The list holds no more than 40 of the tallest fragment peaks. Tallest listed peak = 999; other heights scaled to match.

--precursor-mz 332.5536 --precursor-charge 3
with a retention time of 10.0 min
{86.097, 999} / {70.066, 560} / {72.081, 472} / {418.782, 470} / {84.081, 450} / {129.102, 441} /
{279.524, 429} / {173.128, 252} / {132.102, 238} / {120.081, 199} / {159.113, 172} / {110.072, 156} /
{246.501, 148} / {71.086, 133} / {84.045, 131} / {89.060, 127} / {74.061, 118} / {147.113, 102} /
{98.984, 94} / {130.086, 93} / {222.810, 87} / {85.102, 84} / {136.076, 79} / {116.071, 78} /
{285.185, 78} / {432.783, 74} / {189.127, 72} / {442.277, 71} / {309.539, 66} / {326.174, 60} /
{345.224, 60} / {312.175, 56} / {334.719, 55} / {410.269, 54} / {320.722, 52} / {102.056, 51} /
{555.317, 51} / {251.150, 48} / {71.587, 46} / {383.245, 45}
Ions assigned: Imm-P = 70.066, Imm-V = 72.081, Imm-K-NH3 = 84.081, Imm-L/I = 86.097, y(1) = 132.102, b(5)++ = 285.185, b(6)++ = 334.719, b(7)++ = 383.245, b(8)++ = 432.783
Top candidate: RAKGRVPVL [highly likely, 95%]
PTMs: none
Formula: C44H82N16O10
Theoretical neutral mass: 994.6400 Da
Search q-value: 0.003
Protein: Phosphatidylinositol-3-phosphate phosphatase MTMR1 (MTMR1, Q13613)
Protein's organism: Homo sapiens
Order not fixed by the main ion series: R1-R5

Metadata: This sample is of Homo sapiens origin. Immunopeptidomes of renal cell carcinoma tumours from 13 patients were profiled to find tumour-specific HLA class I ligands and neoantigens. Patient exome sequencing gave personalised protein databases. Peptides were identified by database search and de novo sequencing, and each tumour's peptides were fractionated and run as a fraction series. Experimental condition: material: kidney tumour tissue; clinical group: renal cell carcinoma; extract: HLA class I immunopeptides (W6/32 immunoprecipitation); fraction: 1. No enzymatic digestion preceded the measurement of these peptides. Instrument used: Q Exactive HF.